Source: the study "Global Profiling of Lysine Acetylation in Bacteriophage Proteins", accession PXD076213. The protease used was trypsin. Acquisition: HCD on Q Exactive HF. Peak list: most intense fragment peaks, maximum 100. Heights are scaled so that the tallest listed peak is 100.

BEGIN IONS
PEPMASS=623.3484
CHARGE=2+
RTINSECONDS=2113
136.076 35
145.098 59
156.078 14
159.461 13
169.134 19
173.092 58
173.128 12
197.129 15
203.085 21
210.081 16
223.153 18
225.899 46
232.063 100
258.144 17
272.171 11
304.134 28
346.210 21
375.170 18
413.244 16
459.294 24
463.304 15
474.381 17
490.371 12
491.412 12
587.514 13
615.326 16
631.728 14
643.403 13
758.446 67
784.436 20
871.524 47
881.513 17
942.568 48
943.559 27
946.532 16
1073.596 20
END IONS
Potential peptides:
1. TAMAIDAIIAQK 50%
2. TAMALDAIIAQK 50%
Neutral mass: 1244.682 Da
Fragment assignments for the leading candidate: a2 = 145.10, b2 = 173.09, int AM = 203.09, y2-NH3 = 258.14, b3 = 304.13, y3 = 346.21, b4 = 375.17, int IDAI = 413.24, y4 = 459.29, y6 = 643.40, y7 = 758.45, y8 = 871.52, y9 = 942.57, y10 = 1073.60